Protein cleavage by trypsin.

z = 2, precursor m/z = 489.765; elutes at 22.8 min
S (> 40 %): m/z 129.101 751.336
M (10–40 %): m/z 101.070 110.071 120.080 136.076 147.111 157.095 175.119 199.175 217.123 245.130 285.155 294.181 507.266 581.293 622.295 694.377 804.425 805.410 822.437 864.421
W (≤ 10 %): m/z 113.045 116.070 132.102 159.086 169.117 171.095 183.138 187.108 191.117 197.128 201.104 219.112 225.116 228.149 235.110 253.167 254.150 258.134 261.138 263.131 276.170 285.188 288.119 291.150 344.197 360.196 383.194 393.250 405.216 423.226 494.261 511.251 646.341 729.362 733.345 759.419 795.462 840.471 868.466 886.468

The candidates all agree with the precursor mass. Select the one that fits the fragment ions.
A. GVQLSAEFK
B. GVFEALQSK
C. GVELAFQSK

A fits best.

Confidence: secure, 99%
Peaks accounted for: {"101.070": "Q immonium", "120.080": "F immonium", "129.101": "a2", "147.111": "y1", "157.095": "b2", "276.170": "y2-H2O", "285.155": "b3", "288.119": "internal-SAE", "291.150": "y5++", "294.181": "y2", "405.216": "y3-H2O", "423.226": "y3", "494.261": "y4", "581.293": "y5", "694.377": "y6", "804.425": "y7-H2O", "805.410": "y7-NH3", "822.437": "y7"}
Likely interfering peptide: LLEDFNAR, 2+, precursor 489.26. Ions: y1 175.119, y3 360.196, y4 507.266, y5 622.295, y6 751.336, y7 864.421